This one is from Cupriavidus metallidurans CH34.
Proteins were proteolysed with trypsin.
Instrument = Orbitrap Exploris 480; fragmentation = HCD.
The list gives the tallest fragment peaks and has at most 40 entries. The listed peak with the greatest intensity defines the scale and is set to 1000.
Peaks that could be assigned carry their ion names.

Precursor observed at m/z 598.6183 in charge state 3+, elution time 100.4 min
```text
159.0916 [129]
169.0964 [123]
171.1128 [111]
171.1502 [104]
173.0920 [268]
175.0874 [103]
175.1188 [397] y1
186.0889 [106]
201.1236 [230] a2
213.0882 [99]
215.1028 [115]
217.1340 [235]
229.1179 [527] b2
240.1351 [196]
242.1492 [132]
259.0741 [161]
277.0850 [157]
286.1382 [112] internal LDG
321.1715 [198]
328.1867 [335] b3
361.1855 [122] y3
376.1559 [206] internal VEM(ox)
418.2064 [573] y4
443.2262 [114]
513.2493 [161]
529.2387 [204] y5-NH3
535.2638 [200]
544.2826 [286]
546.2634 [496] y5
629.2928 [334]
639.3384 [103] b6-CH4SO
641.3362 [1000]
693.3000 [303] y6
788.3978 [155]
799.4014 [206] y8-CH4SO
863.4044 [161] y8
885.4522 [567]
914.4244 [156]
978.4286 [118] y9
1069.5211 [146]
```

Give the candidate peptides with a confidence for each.
1. LDVVEM(ox)LDGLM(ox)QGADR	0.99

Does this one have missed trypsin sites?
There are none.